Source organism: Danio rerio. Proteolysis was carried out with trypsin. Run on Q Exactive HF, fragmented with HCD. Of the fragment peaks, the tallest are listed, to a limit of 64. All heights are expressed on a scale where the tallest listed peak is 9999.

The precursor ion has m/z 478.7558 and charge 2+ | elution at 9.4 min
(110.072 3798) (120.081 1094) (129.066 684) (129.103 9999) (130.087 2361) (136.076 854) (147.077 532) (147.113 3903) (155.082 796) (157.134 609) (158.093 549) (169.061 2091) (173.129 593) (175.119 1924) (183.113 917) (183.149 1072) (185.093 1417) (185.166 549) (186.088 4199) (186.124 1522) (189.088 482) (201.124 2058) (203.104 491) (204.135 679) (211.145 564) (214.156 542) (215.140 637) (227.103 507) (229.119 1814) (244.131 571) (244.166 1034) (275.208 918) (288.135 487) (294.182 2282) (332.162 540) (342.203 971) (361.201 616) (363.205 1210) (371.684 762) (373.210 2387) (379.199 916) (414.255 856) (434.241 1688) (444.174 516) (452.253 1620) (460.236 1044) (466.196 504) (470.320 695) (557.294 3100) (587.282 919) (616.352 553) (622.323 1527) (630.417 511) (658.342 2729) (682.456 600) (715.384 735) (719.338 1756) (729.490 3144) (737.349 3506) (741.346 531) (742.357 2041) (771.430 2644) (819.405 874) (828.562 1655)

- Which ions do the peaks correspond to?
  147.113 = y1 +K; 373.210 = y3 +PE; 557.294 = y5 +PS; 658.342 = y6 +T; 771.430 = y7 +I; 186.088 = b2 +GQ; 129.103 = y1-H2O; 130.087 = y1-NH3; 169.061 = b2-NH3; 158.093 = a2

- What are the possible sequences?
  * GQITPSPEK: 99%
Likely also present: KVVELIKK, charge 2, m/z 478.83; its peaks: 275.208 = y2; 630.417 = y5; 682.456 = b6; 729.490 = y6; 828.562 = y7